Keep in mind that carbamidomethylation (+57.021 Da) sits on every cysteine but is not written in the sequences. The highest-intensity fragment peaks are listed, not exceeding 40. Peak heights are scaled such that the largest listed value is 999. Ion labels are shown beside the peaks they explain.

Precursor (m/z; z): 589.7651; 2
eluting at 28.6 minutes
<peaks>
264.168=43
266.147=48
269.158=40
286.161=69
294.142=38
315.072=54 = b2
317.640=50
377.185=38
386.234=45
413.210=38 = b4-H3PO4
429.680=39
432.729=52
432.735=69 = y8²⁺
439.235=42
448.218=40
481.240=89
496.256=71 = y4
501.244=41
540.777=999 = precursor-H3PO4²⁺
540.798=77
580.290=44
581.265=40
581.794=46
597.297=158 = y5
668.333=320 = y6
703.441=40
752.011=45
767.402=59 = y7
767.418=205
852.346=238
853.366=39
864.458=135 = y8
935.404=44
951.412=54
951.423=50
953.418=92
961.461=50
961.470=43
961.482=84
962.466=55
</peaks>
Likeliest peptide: FS(+79.97)PVATASYR, 99%
PTMs: phosphorylation on S2; Elemental formula: C50H76N13O18P; Theoretical neutral mass: 1177.5169 Da; Error: -1.1 ppm; Intensity explained: 50%; Bonds covered: 5 of 9; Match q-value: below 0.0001; Organism: Homo sapiens; Observed mass: 1177.516 Da

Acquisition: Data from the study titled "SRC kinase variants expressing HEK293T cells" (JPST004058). Source species: Homo sapiens. Lysate digested with EasyPep Mini kit; phosphopeptides enriched with High-Select TiO2 kit; LC-MS/MS. The sample: strain: HEK293T; material: cell lysate; extract: TiO2 phosphopeptide enrichment. Enzyme used for proteolysis: trypsin.